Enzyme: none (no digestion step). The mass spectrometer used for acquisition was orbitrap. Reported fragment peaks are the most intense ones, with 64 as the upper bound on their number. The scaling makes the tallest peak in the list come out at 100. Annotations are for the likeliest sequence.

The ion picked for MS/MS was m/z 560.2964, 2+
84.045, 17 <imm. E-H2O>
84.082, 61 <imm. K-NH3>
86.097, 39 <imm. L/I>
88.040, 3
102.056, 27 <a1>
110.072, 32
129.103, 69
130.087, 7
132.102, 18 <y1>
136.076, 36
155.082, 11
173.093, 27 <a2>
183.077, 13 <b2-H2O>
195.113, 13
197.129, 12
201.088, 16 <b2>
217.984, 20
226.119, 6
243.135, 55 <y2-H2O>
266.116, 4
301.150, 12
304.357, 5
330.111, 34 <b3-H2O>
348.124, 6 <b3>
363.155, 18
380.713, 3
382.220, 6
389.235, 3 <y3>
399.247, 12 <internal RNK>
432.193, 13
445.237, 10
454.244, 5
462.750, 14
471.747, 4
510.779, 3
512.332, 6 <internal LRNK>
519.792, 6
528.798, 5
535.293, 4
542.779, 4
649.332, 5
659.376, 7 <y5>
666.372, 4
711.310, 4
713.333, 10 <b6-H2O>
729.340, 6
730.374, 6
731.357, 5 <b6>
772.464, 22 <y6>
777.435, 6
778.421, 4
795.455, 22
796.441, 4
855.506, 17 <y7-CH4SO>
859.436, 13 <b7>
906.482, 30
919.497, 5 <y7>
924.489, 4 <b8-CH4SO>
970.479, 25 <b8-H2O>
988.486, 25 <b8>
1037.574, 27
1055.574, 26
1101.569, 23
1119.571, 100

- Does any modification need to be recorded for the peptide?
  Yes, it carries oxidation on M3.

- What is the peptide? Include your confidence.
  EAM[Oxidation]LRNKEL
Match confidence: 0.99

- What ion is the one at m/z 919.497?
  m/z 919.497, ion y7, the last 7 residues (MLRNKEL), charge 1+.